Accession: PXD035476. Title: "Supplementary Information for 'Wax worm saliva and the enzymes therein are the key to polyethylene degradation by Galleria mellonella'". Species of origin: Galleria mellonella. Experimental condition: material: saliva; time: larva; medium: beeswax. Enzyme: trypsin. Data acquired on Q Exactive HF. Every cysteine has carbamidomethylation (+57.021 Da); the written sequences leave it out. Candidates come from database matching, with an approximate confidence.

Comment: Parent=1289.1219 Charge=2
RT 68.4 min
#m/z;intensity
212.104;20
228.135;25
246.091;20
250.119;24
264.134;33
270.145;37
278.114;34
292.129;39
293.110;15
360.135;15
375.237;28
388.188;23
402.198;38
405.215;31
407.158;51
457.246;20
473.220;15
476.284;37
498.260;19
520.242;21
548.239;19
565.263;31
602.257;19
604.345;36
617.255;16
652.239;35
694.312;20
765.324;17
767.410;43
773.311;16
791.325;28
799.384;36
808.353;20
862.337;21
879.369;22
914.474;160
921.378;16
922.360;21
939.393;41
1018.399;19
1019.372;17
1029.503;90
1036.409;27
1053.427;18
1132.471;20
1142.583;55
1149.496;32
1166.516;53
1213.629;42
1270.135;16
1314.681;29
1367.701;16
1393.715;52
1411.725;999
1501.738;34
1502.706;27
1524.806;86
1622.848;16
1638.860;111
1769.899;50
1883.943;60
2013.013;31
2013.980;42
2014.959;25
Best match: SSINYENMNIPTALDFYQTSLR (prob. 0.99)
Molecular formula: C113H173N29O38S
Mass error: +2.9 ppm
Share of listed intensity explained: 83%
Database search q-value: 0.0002
Residues the ladder does not order: S1-N4, S20-R22
Peak identities: 375.237 (y3), 476.284 (y4), 604.345 (y5), 767.410 (y6), 914.474 (y7), 1029.503 (y8), 1142.583 (y9), 1213.629 (y10), 1314.681 (y11), 1411.725 (y12), 1524.806 (y13), 1638.860 (y14), 1769.899 (y15), 1883.943 (y16), 2013.013 (y17), 402.198 (b4), 565.263 (b5), 694.312 (b6), 808.353 (b7), 939.393 (b8), 1053.427 (b9), 1166.516 (b10), 1393.715 (y12-H2O), 270.145 (b3-H2O), 548.239 (b5-NH3), 791.325 (b7-NH3), 921.378 (b8-H2O), 922.360 (b8-NH3), 1036.409 (b9-NH3), 1149.496 (b10-NH3), 228.135 (int. IN), 246.091 (int. NM), 250.119 (int. NY-CO), 264.134 (int. YQ-CO), 278.114 (int. NY), 292.129 (int. YQ), 360.135 (int. NMN), 407.158 (int. NYE), 473.220 (int. NMNI), 498.260 (int. PTALD), 520.242 (int. INYE)